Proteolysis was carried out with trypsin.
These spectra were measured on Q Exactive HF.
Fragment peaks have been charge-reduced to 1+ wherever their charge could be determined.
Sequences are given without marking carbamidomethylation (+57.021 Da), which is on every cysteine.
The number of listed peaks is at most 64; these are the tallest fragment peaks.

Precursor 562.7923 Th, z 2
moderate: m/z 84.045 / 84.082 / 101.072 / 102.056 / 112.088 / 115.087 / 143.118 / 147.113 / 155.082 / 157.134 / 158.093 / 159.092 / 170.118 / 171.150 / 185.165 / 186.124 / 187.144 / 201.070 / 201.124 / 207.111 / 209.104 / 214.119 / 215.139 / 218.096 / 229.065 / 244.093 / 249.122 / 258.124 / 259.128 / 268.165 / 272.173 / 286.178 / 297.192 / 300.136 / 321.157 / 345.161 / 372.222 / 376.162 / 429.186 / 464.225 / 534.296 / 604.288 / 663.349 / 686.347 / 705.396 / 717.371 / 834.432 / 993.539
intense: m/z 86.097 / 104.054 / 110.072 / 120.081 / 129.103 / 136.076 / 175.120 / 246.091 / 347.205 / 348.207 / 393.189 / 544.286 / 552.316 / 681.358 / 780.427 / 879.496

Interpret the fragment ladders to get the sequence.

The precursor's neutral mass is 1123.570 Da, given m/z 562.7923 and charge 2+.

The y-ion series, read from the C-terminus, with a start of 19.018 (water plus a proton):
y1 175.120: +156.102 = R
y ion 552.316: +377.196 = a stretch that the mass alone does not identify
y ion 681.358: +129.042 = E
y ion 780.427: +99.069 = V
y ion 879.496: +99.069 = V
y ion 993.539: +114.043 = N
Last y ion to whole peptide (MH+): 131.04 = M

b series, read from the N-terminus, starting from a proton (1.007):
b2 246.091: +245.084 = a gap consistent with M + N
b3 345.161: +99.070 = V

What the steps support is MNVVE[gap 377.196]R; they leave the rest open.

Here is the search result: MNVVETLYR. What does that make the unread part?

- TLY: calculated 377.195, observed 377.196
Total: 1123.570 Da calculated, 1123.570 Da from the precursor.

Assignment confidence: 99%
Peak annotations: immonium L/I 86.097, b(2) 246.091, y(6) 780.427, y(1) 175.120, immonium M 104.054, y(5) 681.358, y(7) 879.496, immonium Y 136.076, y(4) 552.316, y(8) 993.539, b(3) 345.161, y(1)-NH3 158.093, internal NV-CO 186.124, b(2)-NH3 229.065, internal TL 215.139, internal TL-CO 187.144, immonium E-H2O 84.045, immonium E 102.056, a(2) 218.096, immonium R-NH3 112.088, y(5)-H2O 663.349, internal NV 214.119, y(2)-NH3 321.157